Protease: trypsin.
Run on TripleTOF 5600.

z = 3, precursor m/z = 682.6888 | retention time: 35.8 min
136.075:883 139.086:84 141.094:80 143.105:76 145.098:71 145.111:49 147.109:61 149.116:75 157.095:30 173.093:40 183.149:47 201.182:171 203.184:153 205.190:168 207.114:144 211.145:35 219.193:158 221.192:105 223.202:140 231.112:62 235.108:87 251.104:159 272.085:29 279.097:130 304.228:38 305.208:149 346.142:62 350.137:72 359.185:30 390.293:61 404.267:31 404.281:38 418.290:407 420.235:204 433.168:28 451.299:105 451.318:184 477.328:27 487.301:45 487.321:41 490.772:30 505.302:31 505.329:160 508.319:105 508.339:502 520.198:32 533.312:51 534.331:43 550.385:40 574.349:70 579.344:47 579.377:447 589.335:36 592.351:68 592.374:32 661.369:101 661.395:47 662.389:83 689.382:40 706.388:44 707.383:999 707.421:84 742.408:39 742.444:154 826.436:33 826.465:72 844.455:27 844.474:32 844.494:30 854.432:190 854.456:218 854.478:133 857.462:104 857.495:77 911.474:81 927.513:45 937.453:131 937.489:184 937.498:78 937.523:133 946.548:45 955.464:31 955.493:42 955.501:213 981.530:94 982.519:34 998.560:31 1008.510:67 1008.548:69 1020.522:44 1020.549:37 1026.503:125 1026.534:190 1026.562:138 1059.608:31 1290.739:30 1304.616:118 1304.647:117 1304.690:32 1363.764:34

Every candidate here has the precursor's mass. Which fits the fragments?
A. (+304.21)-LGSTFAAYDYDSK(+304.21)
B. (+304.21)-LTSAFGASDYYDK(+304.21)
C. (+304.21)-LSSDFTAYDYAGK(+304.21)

Answer: C

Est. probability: 99%
Assignments: 451.318 [y(1) +K(+304.21)], 508.339 [y(2) +G], 579.377 [y(3) +A], 742.444 [y(4) +Y], 857.462 [y(5) +D], 1020.522 [y(6) +Y], 418.290 [b(1) +(+304.21)-L], 505.329 [b(2) +S], 592.351 [b(3) +S], 707.383 [b(4) +D], 854.456 [b(5) +F], 955.501 [b(6) +T], 1026.534 [b(7) +A], 1304.616 [b(9) +YD], 420.235 [y(5)-H2O++], 487.321 [b(2)-H2O], 574.349 [b(3)-H2O], 689.382 [b(4)-H2O], 937.489 [b(6)-H2O], 1008.548 [b(7)-H2O], 477.328 [a(2)], 145.098 [internal TA-CO], 173.093 [internal TA], 207.114 [internal AY-CO], 235.108 [internal AY], 279.097 [internal YD], 136.075 [imm(Y)]